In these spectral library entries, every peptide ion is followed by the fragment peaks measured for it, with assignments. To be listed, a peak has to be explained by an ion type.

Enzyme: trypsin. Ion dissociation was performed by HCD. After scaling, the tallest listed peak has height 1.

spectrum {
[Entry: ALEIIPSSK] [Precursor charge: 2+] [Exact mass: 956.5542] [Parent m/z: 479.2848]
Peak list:
147.112 (rel. 0.06) y1
157.097 (rel. 0.03) int(PS-CO)
157.134 (rel. 0.58) a2
185.092 (rel. 0.09) int(PS)
185.129 (rel. 0.26) b2
215.139 (rel. 0.13) int(LE-CO)
234.144 (rel. 0.07) y2
243.133 (rel. 0.13) int(LE)
254.114 (rel. 0.03) int(PSS-H2O)
272.123 (rel. 0.03) int(PSS)
303.165 (rel. 0.02) y3-H2O
314.170 (rel. 0.11) b3
321.177 (rel. 0.09) y3
356.218 (rel. 0.02) int(LEI)
400.220 (rel. 0.11) y4-H2O
418.230 (rel. 1.00) y4
513.307 (rel. 0.02) y5-H2O
531.315 (rel. 0.18) y5
644.393 (rel. 0.17) y6
755.433 (rel. 0.07) y7-H2O
773.439 (rel. 0.30) y7
}
Confidence: 99%

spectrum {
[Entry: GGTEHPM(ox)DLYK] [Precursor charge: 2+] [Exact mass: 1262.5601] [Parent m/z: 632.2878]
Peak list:
147.113 (rel. 0.69) y1
198.087 (rel. 0.20) b3-H2O
216.098 (rel. 0.12) b3
310.177 (rel. 0.43) y2
327.130 (rel. 0.16) b4-H2O
360.123 (rel. 0.15) int(PM(ox)D)
423.260 (rel. 0.20) y3
428.222 (rel. 0.14) y7-CH4SO++
454.203 (rel. 0.79) a5
460.218 (rel. 0.17) y7++
464.196 (rel. 0.16) b5-H2O
473.207 (rel. 0.12) int(PM(ox)DL)
482.197 (rel. 0.79) b5
600.290 (rel. 0.45) precursor-CH4SO++
718.377 (rel. 1.00) y6-CH4SO
782.378 (rel. 0.70) y6
841.314 (rel. 0.46) b8
890.401 (rel. 0.33) b9-CH4SO
954.401 (rel. 0.39) b9
1053.468 (rel. 0.19) b10-CH4SO
}
Confidence: 99%

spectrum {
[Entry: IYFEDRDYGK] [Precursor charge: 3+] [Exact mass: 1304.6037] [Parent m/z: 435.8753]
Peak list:
147.113 (rel. 0.56) y1
186.123 (rel. 0.09) y2-H2O
187.108 (rel. 0.13) y2-NH3
204.134 (rel. 0.64) y2
249.123 (rel. 0.29) int(FE-CO)
249.159 (rel. 0.81) a2
277.120 (rel. 0.08) int(FE)
277.152 (rel. 0.07) b2
283.144 (rel. 0.74) int(YF-CO)
311.137 (rel. 0.14) int(YF)
367.197 (rel. 0.55) y3
515.234 (rel. 0.68) y8++
515.737 (rel. 0.70) y8++ 13C
596.768 (rel. 0.43) y9++
638.324 (rel. 0.15) y5
736.324 (rel. 0.14) y6-NH3
753.353 (rel. 0.57) y6
864.388 (rel. 0.32) y7-H2O
865.371 (rel. 0.11) y7-NH3
882.391 (rel. 1.00) y7
1029.456 (rel. 0.58) y8
}
Confidence: 99%

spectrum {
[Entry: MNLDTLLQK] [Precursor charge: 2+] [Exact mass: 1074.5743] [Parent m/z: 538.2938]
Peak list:
147.112 (rel. 0.61) y1
218.095 (rel. 0.12) a2
229.064 (rel. 0.35) b2-NH3
246.090 (rel. 1.00) b2
257.161 (rel. 0.34) y2-H2O
258.145 (rel. 0.33) y2-NH3
275.171 (rel. 0.43) y2
312.154 (rel. 0.29) int(LDT-H2O)
330.166 (rel. 0.33) int(LDT)
343.162 (rel. 0.16) int(NLD)
388.254 (rel. 0.57) y3
443.251 (rel. 0.28) int(LDTL)
602.389 (rel. 0.51) y5
717.413 (rel. 0.89) y6
830.496 (rel. 0.91) y7
944.542 (rel. 0.59) y8
}
Confidence: 99%

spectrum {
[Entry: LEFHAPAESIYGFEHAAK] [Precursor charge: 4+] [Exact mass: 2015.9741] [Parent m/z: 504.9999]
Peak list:
147.113 (rel. 0.20) y1
201.123 (rel. 0.17) y2-NH3
215.139 (rel. 0.28) a2
243.134 (rel. 0.11) b2
264.134 (rel. 0.09) b4++
289.186 (rel. 0.12) y3
298.140 (rel. 0.14) int(PAE)
356.171 (rel. 0.25) int(FHA)
380.193 (rel. 0.23) y7++
396.168 (rel. 0.11) int(EFH-H2O)
414.176 (rel. 0.18) int(EFH)
426.245 (rel. 0.24) y4
461.724 (rel. 0.38) y8++
471.201 (rel. 0.11) int(GFEH)
485.212 (rel. 0.30) int(EFHA)
499.266 (rel. 0.12) a4
527.260 (rel. 0.23) b4
555.291 (rel. 0.29) y5
598.297 (rel. 0.49) b5
653.303 (rel. 0.23) y12-NH3++
702.356 (rel. 0.26) y6
759.378 (rel. 1.00) y7
766.382 (rel. 0.18) b7
922.441 (rel. 0.75) y8
964.456 (rel. 0.18) b9-H2O
982.465 (rel. 0.11) b9
}
Confidence: 99%

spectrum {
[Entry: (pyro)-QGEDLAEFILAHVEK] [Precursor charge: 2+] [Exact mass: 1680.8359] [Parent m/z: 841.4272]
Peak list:
147.113 (rel. 0.06) y1
201.123 (rel. 0.10) int(DL-CO)
229.117 (rel. 0.13) int(DL)
277.118 (rel. 0.14) int(EF)
298.104 (rel. 0.11) b3
375.226 (rel. 0.08) y3
413.129 (rel. 1.00) b4
498.218 (rel. 0.27) a5
512.285 (rel. 0.14) y4
526.210 (rel. 0.51) b5
583.320 (rel. 0.14) y5
597.253 (rel. 0.30) b6
696.406 (rel. 0.30) y6
809.486 (rel. 0.17) y7
956.556 (rel. 0.17) y8
1085.590 (rel. 0.43) y9
1156.634 (rel. 0.35) y10
}
Confidence: 99%